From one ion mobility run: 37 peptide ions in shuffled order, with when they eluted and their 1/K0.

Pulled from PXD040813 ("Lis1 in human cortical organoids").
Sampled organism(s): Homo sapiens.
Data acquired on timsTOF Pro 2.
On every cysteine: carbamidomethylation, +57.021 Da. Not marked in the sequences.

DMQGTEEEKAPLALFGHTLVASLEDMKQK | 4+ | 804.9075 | 86.2 min | 0.985
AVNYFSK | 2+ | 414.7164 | 17.4 min | 0.742
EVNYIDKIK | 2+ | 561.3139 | 26.4 min | 0.887
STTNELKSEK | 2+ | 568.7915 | 3.7 min | 0.860
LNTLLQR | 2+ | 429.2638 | 24.8 min | 0.754
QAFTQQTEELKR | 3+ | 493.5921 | 18.6 min | 0.754
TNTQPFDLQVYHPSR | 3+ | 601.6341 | 44.6 min | 0.823
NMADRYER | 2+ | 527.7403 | 7.4 min | 0.832
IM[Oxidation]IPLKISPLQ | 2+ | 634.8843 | 66.6 min | 0.914
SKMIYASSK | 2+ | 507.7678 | 6.1 min | 0.805
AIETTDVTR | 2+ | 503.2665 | 14.8 min | 0.820
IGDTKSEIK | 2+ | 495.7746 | 5.6 min | 0.805
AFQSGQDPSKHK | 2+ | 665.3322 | 3.5 min | 0.925
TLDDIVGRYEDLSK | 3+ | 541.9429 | 55.1 min | 0.775
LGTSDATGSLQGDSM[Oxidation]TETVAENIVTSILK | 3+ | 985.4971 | 101.1 min | 1.016
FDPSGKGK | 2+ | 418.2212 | 1.0 min | 0.720
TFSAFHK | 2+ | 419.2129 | 11.0 min | 0.743
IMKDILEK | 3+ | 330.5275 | 23.5 min | 0.683
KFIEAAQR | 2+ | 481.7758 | 8.8 min | 0.800
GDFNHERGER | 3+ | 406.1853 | 0.1 min | 0.700
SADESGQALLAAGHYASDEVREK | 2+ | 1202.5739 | 44.2 min | 1.256
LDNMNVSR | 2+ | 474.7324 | 13.6 min | 0.783
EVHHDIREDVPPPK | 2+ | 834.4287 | 15.6 min | 1.024
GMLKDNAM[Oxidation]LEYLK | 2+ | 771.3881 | 41.5 min | 1.014
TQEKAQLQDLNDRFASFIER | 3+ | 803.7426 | 58.0 min | 0.927
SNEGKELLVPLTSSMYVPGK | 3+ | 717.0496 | 60.9 min | 0.966
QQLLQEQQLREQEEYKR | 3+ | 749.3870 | 27.8 min | 0.931
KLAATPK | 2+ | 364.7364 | 3.3 min | 0.738
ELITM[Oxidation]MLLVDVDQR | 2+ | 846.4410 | 78.9 min | 1.025
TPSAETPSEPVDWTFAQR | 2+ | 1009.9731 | 55.5 min | 1.103
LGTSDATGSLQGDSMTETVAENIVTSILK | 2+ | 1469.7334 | 101.0 min | 1.317
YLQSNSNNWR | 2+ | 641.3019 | 19.6 min | 0.894
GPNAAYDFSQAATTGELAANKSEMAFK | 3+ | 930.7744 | 59.6 min | 1.109
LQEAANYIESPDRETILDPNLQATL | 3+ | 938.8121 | 73.1 min | 0.962
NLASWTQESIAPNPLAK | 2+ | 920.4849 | 61.6 min | 1.095
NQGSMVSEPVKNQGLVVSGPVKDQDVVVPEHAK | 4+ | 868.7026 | 44.6 min | 1.053
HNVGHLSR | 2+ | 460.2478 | 0.1 min | 0.774